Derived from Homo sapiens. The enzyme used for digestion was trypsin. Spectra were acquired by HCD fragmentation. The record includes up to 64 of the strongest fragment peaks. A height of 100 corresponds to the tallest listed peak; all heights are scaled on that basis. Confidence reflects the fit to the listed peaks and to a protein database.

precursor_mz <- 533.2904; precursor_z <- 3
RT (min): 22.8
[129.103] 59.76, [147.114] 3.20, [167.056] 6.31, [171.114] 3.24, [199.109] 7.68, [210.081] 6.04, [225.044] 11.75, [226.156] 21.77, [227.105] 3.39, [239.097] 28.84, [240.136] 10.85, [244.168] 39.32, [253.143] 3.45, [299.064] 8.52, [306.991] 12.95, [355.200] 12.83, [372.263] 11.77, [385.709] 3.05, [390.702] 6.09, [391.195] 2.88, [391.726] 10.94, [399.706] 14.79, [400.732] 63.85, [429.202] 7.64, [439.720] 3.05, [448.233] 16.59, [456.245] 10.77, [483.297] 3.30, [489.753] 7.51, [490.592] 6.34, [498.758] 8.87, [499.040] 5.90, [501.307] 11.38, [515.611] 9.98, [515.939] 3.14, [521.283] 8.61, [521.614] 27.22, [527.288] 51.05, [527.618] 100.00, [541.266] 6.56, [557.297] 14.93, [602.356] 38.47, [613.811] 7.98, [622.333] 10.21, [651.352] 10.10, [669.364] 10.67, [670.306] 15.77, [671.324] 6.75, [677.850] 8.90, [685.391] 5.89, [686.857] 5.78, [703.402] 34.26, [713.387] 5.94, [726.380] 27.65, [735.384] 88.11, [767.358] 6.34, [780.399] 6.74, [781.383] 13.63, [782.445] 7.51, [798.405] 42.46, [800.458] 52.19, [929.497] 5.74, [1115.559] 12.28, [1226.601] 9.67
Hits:
  KPEKGEEPTTEKPK - 99%
Mods: none
Mass error: +8.4 ppm
Neutral mass: 1596.849 Da
Order taken from the database: G5-E6
Fragment assignments:
129.103: y1-H2O
147.114: y1
171.114: PT-CO internal
199.109: PT internal
226.156: b2
227.105: PE internal
244.168: y2
355.200: b3
372.263: y3
390.702: b7-H2O^2
391.195: b7-NH3^2
391.726: y7-H2O^2
399.706: b7^2
400.732: y7^2
429.202: EPTT internal
439.720: b8-NH3^2
448.233: b8^2
456.245: y8-H2O^2
483.297: b4
489.753: b9-H2O^2
490.592: y13^3
498.758: b9^2
501.307: y4
527.288: p-H2O^3
527.618: p-NH3^3
541.266: PEKGE internal
557.297: PTTEK internal
602.356: y5
622.333: y11^2
651.352: b6-H2O
669.364: b6
670.306: PEKGEE internal
677.850: b12^2
685.391: y6-H2O
686.857: y12^2
703.402: y6
726.380: b13^2
735.384: y13^2
780.399: b7-H2O
781.383: b7-NH3
782.445: y7-H2O
798.405: b7
800.458: y7
929.497: y8
1115.559: y10
1226.601: b11